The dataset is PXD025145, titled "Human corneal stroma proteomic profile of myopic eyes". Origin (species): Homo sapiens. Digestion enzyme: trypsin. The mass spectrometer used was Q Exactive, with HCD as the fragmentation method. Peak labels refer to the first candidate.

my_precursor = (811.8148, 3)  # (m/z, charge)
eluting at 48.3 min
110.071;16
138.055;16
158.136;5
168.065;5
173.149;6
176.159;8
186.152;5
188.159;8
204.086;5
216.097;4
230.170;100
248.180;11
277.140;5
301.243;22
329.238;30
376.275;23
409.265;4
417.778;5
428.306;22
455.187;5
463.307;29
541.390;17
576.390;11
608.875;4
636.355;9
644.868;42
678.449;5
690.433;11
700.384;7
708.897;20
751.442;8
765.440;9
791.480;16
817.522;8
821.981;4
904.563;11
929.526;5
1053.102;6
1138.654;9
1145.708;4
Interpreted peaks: whole tag = 230.170, b9^2 = 644.868, b1 = 329.238, y2 = 463.307, y1 = 376.275, b2 = 428.306, a1 = 301.243, b10^2 = 708.897, b3 = 541.390, y5 = 791.480, imm H = 110.071, y6 = 904.563, y3 = 576.390, y4 = 690.433, b9-NH3^2 = 636.355, b11^2 = 765.440, b5-NH3 = 817.522, b10-NH3^2 = 700.384, y16^2 = 1053.102, b14^2 = 929.526, b4 = 678.449, internal PNQD = 455.187, b5^2 = 417.778, b12^2 = 821.981, internal TN = 216.097, b5-NH3^2 = 409.265, y8 = 1145.708
Top hit: [+229.1629]-VVLHRPNQDQILTNLSK[+229.1629], confident
PTMs: a TMT 6/10/11-plex tag on the N-terminus and a TMT 6/10/11-plex tag on K17
Elemental formula: C102[13C]8H187N29[15N]2O30
Error: -1.8 ppm
Intensity explained: 82%
Protein match: Procollagen C-endopeptidase enhancer 1 (PCOLCE, Q15113)
Location: 418-434
Species: Homo sapiens
Observed mass: 2432.423 Da
Stretches of unproven order: P6-D9